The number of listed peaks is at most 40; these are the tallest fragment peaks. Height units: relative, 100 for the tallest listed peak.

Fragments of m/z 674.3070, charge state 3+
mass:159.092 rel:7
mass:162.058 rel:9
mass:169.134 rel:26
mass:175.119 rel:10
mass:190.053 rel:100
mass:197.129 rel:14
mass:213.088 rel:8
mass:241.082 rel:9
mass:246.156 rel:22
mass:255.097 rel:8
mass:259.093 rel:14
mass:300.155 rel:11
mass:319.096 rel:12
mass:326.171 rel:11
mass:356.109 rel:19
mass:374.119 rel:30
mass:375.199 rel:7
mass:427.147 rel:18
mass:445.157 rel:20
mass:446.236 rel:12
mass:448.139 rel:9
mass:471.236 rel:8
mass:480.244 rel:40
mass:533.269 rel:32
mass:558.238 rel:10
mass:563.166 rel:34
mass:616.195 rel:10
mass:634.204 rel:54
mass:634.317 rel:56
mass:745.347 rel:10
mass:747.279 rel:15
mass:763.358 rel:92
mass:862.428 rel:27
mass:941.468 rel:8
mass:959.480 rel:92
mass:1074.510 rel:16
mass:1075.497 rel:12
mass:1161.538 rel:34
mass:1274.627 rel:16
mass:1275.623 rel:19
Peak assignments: 162.058 is a1, 169.134 is PV-CO internal, 175.119 is y1, 190.053 is b1, 197.129 is PV internal, 213.088 is DP internal, 241.082 is EE-H2O internal, 246.156 is y2, 255.097 is b2-CH4SO, 259.093 is EE internal, 300.155 is DAL internal, 319.096 is b2, 326.171 is PVE internal, 356.109 is EED-H2O internal, 374.119 is EED internal, 375.199 is y3, 445.157 is EEDA internal, 446.236 is y4, 448.139 is b3, 471.236 is y9-H2O++, 480.244 is y9++, 533.269 is y5, 563.166 is b4, 616.195 is b5-H2O, 634.204 is b5, 634.317 is y6, 745.347 is y7-H2O, 763.358 is y7, 862.428 is y8, 941.468 is y9-H2O, 959.480 is y9, 1074.510 is y10, 1161.538 is y11, 1274.627 is y12, 1275.623 is y12 iso1
Best match: [Acetyl]-M[Oxidation]EEDALLSDPVETSAEAR
Confidence: 99%
Modifications: acetylation on the N-terminus and oxidation on M1; Matched intensity: 94%; Protein's organism: Homo sapiens; Measured neutral mass: 2019.899 Da; Residues the ladder does not order: none

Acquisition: organism=Homo sapiens. Cleavage enzyme: trypsin. Method used for fragmentation: HCD.